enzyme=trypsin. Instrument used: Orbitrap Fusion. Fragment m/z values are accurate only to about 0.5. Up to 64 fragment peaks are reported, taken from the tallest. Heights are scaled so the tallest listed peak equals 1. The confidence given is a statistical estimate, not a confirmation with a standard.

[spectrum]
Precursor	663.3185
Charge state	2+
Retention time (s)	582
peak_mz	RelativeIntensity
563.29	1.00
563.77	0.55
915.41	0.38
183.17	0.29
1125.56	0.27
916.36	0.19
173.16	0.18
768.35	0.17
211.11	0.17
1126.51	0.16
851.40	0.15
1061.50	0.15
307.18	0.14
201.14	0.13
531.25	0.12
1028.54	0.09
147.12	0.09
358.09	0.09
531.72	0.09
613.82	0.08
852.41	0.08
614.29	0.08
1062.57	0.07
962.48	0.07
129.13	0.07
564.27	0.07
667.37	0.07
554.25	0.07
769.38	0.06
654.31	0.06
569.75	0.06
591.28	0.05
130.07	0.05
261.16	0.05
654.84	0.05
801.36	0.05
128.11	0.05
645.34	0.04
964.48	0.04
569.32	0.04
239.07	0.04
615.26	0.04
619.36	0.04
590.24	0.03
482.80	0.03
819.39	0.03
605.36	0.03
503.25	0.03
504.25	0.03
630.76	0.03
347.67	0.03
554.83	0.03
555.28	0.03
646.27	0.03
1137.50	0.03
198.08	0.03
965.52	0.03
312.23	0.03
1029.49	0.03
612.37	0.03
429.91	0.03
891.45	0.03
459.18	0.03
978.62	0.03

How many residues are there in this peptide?
Length: 11 residues.

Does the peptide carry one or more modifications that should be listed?
Yes; oxidation on M5, carbamidomethylation on C7 and carbamidomethylation on C10.

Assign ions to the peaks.
- y1-H2O, 129.13
- y1, 147.12
- a2, 173.16
- b2-H2O, 183.17
- b2, 201.14
- y2, 307.18
- y9(2+), 563.29
- y10(2+), 613.82
- p-H2O(2+), 654.31
- y5, 667.37
- y6, 768.35
- y6+i, 769.38
- b7-H2O, 801.36
- b7, 819.39
- y7, 915.41
- y7+i, 916.36
- y8, 1028.54
- y8+i, 1029.49
- y9, 1125.56
- y9+i, 1126.51

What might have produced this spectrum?
VTPIM(+15.99)TC(+57.02)TVC(+57.02)K
Chance of being right: 99%